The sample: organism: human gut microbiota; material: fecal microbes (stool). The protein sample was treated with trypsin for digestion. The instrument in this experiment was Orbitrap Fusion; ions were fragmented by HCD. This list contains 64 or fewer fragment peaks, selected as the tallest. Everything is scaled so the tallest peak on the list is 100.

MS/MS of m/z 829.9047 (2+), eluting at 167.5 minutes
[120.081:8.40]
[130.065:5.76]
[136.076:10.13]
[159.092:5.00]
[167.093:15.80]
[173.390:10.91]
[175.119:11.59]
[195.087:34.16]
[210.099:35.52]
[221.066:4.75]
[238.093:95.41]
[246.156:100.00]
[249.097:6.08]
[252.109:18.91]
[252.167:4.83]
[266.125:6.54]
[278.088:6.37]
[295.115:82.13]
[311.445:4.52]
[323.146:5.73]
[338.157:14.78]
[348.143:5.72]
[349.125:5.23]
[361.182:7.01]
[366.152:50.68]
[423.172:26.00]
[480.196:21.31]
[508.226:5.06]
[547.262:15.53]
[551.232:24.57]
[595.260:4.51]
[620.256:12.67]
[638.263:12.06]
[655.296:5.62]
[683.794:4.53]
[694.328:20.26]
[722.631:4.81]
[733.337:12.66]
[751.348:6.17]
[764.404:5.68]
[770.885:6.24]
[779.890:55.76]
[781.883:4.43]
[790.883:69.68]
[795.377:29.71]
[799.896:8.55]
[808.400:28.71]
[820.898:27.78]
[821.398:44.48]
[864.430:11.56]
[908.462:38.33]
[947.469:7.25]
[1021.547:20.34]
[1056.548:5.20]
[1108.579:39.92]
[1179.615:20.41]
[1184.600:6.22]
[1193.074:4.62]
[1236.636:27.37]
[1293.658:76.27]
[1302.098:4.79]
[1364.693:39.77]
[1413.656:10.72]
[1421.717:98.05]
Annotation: y1 = 175.119, y2 = 246.156, y3 = 361.182, y4 = 547.262, y5 = 694.328, y6 = 795.377, y7 = 908.462, y8 = 1021.547, y9 = 1108.579, y10 = 1179.615, y11 = 1236.636, y12 = 1293.658, y13 = 1364.693, y14 = 1421.717, y15++ = 779.890, b2 = 238.093, b3 = 295.115, b4 = 366.152, b5 = 423.172, b6 = 480.196, b7 = 551.232, b8 = 638.263, b9 = 751.348, b10 = 864.430, b14 = 1413.656, y15-H2O++ = 770.885, b4-H2O = 348.143, b8-H2O = 620.256, b9-H2O = 733.337, b11-H2O = 947.469, a2 = 210.099, a4 = 338.157, precursor-H2O++ = 820.898, precursor-NH3++ = 821.398, int. HG-CO = 167.093, int. HG = 195.087, int. HGA = 266.125, int. HGAG = 323.146, immonium F = 120.081, immonium W = 159.092
Candidate sequences:
1. (+43.01)-GHGAGGASILTFWDAR: 0.90
Modifications: carbamylation on the N-terminus; Monoisotopic mass: 1657.7961 Da; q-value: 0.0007; Precursor neutral mass: 1657.795 Da